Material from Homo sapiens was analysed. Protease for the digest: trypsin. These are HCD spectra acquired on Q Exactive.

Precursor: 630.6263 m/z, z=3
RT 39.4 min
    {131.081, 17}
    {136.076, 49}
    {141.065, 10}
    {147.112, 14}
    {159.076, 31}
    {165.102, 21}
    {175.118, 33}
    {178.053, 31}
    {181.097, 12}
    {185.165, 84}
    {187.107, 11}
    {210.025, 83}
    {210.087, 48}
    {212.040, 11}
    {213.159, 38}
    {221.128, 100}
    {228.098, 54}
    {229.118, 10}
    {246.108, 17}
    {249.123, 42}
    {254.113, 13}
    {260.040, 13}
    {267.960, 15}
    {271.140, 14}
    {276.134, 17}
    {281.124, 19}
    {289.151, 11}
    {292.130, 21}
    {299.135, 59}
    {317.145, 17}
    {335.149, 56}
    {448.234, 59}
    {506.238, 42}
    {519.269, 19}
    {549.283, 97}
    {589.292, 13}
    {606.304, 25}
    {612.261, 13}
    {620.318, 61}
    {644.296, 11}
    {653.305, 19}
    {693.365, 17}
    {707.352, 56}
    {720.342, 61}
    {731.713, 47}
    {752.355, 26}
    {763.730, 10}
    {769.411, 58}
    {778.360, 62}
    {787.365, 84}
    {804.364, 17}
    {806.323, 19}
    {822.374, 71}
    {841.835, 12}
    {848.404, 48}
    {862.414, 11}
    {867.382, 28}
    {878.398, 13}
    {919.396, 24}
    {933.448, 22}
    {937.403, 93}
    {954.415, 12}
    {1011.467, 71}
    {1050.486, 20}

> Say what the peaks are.
549.283: y4
937.403: y8
787.365: y16²⁺
822.374: y7
778.360: y16-H2O²⁺
620.318: y5
448.234: y3
299.135: b4-H2O
707.352: y6
335.149: y2
228.098: b3-H2O
175.118: y1
159.076: b2
919.396: y8-H2O
1050.486: y9
653.305: y12²⁺
804.364: y7-H2O
131.081: a2
246.108: b3
317.145: b4
289.151: a4
644.296: y12-H2O²⁺
229.118: int LD
141.065: b2-H2O

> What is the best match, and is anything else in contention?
{"GTSAPGGGPGTLDDSATIC[+57.0215]R": 0.99}

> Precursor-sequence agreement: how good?
The deviation from the calculated m/z of 630.6268 is -0.8 ppm.

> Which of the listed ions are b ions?
b2, b3 and b4.